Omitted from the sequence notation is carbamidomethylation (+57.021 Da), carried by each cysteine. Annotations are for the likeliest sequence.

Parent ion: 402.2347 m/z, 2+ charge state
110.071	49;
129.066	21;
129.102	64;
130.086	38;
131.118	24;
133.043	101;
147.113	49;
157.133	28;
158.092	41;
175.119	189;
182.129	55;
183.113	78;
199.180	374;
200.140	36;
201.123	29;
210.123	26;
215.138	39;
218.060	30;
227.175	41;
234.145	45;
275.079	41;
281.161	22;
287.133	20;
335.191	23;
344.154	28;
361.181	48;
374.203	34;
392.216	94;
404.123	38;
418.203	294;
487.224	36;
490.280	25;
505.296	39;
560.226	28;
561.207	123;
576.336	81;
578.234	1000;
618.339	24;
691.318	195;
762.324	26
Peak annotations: [(147.11, "y1+ +K"), (234.15, "y2+ +S"), (335.19, "y3+ +T"), (392.22, "y4+ +G"), (505.30, "y5+ +L"), (576.34, "y6+ +A"), (129.10, "y1-H2O+"), (130.09, "y1-NH3+"), (374.20, "y4-H2O+"), (210.12, "b2-H2O+"), (281.16, "b3-H2O+"), (200.14, "a2+")]
Sequence: QVALGTSK, probability 0.90
Monoisotopic mass: 802.4549 Da; Bond coverage: 6 of 7; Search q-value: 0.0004; Neutral mass: 802.455 Da

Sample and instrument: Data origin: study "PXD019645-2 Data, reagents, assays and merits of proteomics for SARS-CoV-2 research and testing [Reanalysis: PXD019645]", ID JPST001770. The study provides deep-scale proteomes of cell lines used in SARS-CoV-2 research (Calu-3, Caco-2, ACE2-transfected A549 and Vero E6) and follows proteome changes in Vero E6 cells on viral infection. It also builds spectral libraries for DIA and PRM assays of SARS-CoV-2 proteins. Proteolysis: trypsin. Source instrument: Orbitrap Fusion Lumos.